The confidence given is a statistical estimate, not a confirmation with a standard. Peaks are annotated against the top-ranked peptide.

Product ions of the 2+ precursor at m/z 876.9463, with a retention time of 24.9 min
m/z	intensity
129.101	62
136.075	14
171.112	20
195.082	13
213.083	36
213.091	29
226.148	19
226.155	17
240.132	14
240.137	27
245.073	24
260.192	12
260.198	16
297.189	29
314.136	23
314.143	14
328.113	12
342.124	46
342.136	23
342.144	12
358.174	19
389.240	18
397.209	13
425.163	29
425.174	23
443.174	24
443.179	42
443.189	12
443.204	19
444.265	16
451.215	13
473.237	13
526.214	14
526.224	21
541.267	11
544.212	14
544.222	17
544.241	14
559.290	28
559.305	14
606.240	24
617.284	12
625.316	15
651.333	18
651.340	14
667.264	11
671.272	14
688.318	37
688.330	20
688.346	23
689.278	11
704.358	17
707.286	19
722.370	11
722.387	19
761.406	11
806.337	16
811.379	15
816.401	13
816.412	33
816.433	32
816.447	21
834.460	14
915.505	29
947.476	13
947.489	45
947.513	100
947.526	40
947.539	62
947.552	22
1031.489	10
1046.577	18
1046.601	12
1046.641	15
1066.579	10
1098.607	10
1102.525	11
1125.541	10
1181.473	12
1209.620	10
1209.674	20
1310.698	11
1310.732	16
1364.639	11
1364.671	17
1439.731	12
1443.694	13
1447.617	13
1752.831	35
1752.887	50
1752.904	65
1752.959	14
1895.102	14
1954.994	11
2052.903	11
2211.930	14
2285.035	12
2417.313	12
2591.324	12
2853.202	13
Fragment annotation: y(2) +KL at 260.198, y(3) +E at 389.240, y(5) +FD at 651.333, y(6) +A at 722.370, y(8) +PK at 947.526, y(9) +V at 1046.577, y(10) +Y at 1209.674, y(11) +T at 1310.698, y(12) +E at 1439.731, b(3) +TPD at 314.136, b(4) +E at 443.179, b(5) +T at 544.222, b(6) +Y at 707.286, b(7) +V at 806.337, b(9) +PK at 1031.489, b(10) +A at 1102.525, b(11) 2+ +F at 625.316, b(12) +D at 1364.639, b(14) 2+ +EK at 811.379, y(6)-H2O at 704.358, b(4)-H2O at 425.163, b(5)-H2O at 526.214, b(6)-H2O at 689.278, a(2) at 171.112, parent at 1752.887, int. PKA at 297.189, int. PDE at 342.124, int. PDET at 443.174, int. PKAF at 444.265, int. PKAFD at 559.290, int. PDETY at 606.240, int. PKAFDE at 688.330, immonium Y at 136.075
Interpretation: TPDETYVPKAFDEKL [0.99]
PTMs: none
Precursor mass error: +9.3 ppm
Observed mass: 1751.878 Da
Order not shown by the fragments: T1-D3, P8-K9

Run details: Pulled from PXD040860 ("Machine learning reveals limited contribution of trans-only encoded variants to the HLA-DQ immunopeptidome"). The origin of the sample is Homo sapiens. Sample conditions: run type: fraction series; strain: IHW09100; material: HLA-homozygous B lymphoblastoid cells; medium: RPMI with 15% fetal bovine serum and sodium pyruvate; extract: HLA-DQ-bound peptides (SPVL3 antibody affinity eluate); fraction: RP-HPLC fraction 21. Measurement was carried out with no protease digestion. Acquired on TripleTOF 5600.